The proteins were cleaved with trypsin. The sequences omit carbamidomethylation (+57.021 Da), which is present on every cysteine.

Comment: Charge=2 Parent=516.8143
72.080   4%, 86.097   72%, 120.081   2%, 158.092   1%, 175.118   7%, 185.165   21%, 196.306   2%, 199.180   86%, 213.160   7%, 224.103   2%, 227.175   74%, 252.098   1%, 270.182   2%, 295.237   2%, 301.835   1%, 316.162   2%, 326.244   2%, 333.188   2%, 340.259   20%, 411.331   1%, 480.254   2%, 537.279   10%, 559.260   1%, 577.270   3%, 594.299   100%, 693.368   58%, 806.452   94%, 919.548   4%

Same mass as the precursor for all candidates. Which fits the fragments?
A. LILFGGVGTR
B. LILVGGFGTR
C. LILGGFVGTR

B. b and y ions that find a matching peak: 7 for A, 9 for B and 7 for C.

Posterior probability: 0.99
Assigned peaks: 175.12 = y1; 333.19 = y3; 480.25 = y4; 537.28 = y5; 594.30 = y6; 693.37 = y7; 806.45 = y8; 227.18 = b2; 340.26 = b3; 158.09 = y1-NH3; 316.16 = y3-NH3; 577.27 = y6-NH3; 199.18 = a2; 185.17 = internal LV-CO; 213.16 = internal LV; 270.18 = internal LVG; 326.24 = internal ILV; 72.08 = imm(V); 86.10 = imm(L/I); 120.08 = imm(F)